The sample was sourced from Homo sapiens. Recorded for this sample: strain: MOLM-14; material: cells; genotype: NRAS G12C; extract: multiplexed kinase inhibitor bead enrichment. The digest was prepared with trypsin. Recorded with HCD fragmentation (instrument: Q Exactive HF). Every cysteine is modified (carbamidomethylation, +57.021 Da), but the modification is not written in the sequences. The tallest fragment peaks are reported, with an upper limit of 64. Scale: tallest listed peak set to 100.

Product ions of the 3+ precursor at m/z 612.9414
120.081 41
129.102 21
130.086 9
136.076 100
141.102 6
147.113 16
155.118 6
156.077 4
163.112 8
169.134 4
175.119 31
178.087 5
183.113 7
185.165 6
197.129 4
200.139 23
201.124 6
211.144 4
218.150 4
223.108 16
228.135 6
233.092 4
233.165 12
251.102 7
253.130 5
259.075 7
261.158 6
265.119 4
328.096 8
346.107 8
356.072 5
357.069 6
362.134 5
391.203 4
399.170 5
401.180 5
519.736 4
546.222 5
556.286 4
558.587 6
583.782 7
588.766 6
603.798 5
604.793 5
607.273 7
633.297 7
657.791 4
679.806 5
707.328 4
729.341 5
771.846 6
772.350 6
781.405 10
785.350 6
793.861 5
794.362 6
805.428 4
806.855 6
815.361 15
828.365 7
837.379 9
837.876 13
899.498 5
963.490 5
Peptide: YSEVFEAINITNNER with a calcium ion in place of two protons (+37.947 Da) (unlocalised) (prob. 0.40)
Measured neutral mass: 1835.802 Da
Fragment annotation:
ion	m/z
y1 +R	175.12
y5	633.30
y11^2+	679.81
y12^2+ +V	729.34
y13^2+ +E	793.86
y14^2+ +S	837.38
y14^3+	558.59
b2 +YS	251.10
y3-NH3	401.18
y13-NH3^2+	785.35
y14-H2O^2+	828.37
b2-H2O	233.09
b3-H2O	362.13
a2	223.11
parent-NH3^3+	607.27
internal-IN-CO	200.14
internal-IN	228.14
Imm-F	120.08
Imm-Y	136.08
y13^2+ M+1	794.36
y14^2+ M+1	837.88